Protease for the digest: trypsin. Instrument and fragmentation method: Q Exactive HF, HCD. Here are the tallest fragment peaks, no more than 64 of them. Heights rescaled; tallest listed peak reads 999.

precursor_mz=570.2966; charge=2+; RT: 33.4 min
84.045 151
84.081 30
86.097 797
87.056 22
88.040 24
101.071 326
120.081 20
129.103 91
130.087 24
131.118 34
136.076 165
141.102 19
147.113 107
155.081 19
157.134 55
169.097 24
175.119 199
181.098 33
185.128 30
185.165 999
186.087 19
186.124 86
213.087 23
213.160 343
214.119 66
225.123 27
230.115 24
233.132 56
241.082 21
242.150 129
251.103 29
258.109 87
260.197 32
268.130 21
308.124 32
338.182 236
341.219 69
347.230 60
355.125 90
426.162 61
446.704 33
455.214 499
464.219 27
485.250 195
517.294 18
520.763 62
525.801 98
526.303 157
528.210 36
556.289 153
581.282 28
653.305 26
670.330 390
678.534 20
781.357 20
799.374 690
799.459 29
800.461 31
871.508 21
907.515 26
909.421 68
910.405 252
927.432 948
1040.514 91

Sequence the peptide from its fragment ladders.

A precursor at m/z 570.2966 with charge 2+ means a neutral mass of 1138.579 Da.

The y-ion series, read from the C-terminus, with a start of 19.018 (water plus a proton):
y1 175.119: +156.101 = R
y2 338.182: +163.063 = Y
y3 485.250: +147.068 = F
y4 556.289: +71.039 = A
y5 670.330: +114.041 = N
y6 799.374: +129.044 = E
y7 927.432: +128.058 = Q
y8 1040.514: +113.082 = L/I
MH+ exceeds the last y ion by 99.07, corresponding to V

Start at 1.007 (a proton) and follow the b series from the N-terminus:
b2 213.160: +212.153 = a gap (could be L/I + V, in either order)
b3 341.219: +128.059 = Q

Record: peptide VLQENAFYR, matched; mass 1138.577 Da, calculated. These steps cannot tell L from I.

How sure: confident, 99%
Peaks accounted for: E-H2O immonium 84.05; L/I immonium 86.10; N immonium 87.06; Q immonium 101.07; F immonium 120.08; Y immonium 136.08; y1 175.12; a2 185.17; internal-NA 186.09; b2 213.16; internal-QE-CO 230.12; internal-LQ 242.15; internal-QE 258.11; y2 338.18; b3 341.22; y7-H2O^2 455.21; y7^2 464.22; y3 485.25; y8^2 520.76; y4 556.29; y5-NH3 653.31; y5 670.33; y6-H2O 781.36; y6 799.37; y7-H2O 909.42; y7-NH3 910.41; y7 927.43; y8 1040.51